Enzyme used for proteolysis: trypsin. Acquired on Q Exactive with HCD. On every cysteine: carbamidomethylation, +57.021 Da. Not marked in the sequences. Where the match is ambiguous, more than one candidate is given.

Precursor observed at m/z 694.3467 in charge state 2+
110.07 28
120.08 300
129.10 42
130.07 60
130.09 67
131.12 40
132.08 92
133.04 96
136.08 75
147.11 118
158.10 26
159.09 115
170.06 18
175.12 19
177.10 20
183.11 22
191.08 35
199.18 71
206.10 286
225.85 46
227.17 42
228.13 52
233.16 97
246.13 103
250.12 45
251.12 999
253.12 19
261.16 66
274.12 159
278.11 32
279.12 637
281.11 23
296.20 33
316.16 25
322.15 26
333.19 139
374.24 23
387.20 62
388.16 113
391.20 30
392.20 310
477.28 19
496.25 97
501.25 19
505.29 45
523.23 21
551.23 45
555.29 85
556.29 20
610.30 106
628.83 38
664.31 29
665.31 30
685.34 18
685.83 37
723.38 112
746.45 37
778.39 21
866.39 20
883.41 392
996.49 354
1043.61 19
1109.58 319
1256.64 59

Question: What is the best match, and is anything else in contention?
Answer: MFLLCLNYWK
Confidence: 0.99

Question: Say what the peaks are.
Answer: a2 251.12 | b2 279.12 | y6 883.41 | y7 996.49 | y8 1109.58 | b3 392.20 | imm. F 120.08 | internal-LC 274.12 | y2 333.19 | y1 147.11 | imm. W 159.09 | internal-CLN 388.16 | y5 723.38 | y4 610.30 | internal-LC-CO 246.13 | internal-FL-CO 233.16 | y3 496.25 | imm. C(cam) 133.04 | y8^2 555.29 | imm. Y 136.08 | internal-LL-CO 199.18 | y1-NH3 130.09 | internal-FL 261.16 | internal-LLC 387.20 | y9 1256.64 | internal-LN 228.13 | internal-CLNY 551.23 | b4 505.29 | internal-NY-CO 250.12 | y1-H2O 129.10 | internal-LL 227.17 | y9^2 628.83 | precursor-NH3^2 685.83 | internal-NY 278.11 | internal-LNY 391.20 | b5 665.31 | y2-NH3 316.16 | internal-FLL 374.24 | b6 778.39 | y6-NH3 866.39 | a4 477.28 | internal-LCLN 501.25 | precursor-H2O^2 685.34

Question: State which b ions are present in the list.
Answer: b2, b3, b4, b5 and b6.

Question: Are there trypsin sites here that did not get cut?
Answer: There are none.